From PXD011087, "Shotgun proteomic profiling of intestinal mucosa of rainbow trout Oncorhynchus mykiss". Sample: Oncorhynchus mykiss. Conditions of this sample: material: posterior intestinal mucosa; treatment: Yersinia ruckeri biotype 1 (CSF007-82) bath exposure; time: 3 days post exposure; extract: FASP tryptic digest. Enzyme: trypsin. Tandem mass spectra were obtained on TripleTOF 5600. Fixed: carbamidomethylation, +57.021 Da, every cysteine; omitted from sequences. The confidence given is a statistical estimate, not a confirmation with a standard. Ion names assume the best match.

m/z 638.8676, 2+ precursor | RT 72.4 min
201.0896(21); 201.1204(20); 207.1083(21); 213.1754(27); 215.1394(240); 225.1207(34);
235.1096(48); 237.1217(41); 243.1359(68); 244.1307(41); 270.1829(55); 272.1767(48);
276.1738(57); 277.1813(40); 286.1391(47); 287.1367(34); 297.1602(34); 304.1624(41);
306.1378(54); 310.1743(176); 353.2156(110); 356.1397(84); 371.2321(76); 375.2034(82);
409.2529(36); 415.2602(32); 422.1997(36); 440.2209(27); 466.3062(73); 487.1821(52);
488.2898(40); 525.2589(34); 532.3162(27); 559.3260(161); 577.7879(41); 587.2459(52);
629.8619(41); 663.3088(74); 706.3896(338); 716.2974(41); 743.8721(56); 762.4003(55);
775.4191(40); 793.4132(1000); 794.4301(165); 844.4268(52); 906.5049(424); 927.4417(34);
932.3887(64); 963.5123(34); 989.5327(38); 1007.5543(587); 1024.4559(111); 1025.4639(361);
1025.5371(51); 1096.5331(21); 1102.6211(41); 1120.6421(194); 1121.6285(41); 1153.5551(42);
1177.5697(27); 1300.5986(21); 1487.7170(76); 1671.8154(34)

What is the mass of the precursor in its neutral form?
Evaluating 2 × (m/z − 1.00728) gives 1275.721 Da.

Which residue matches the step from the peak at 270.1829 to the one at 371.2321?
The step is 101.0492; threonine (T) has residue mass 101.0477 and matches it.

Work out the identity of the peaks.
304.1624 y2 +ER, 375.2034 y3 +A, 488.2898 y4 +L, 559.3260 y5 +A, 706.3896 y6 +F, 793.4132 y7 +S, 906.5049 y8 +L, 1007.5543 y9 +T, 1120.6421 y10 +L, 270.1829 b3 +GVL, 371.2321 b4 +T, 1102.6211 b11, 287.1367 y2-NH3, 775.4191 y7-H2O, 989.5327 y9-H2O, 353.2156 b4-H2O, 466.3062 b5-H2O, 629.8619 p-H2O²⁺, 201.0896 internal-AE, 215.1394 internal-LT, 235.1096 internal-SF, 415.2602 internal-LTLS

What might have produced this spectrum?
GVLTLSFALAER
Certainty: 99%

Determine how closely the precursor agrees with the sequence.
Calculated m/z: 638.8666; error: +1.5 ppm.

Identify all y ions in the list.
y2, y3, y4, y5, y6, y7, y8, y9 and y10.

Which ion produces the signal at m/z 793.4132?
Peak at m/z 793.4132, assigned y7: the last 7 residues (SFALAER), charge 1+.

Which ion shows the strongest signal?
The signal at m/z 793.4132 corresponds to y7, namely the last 7 residues (SFALAER), charge 1+.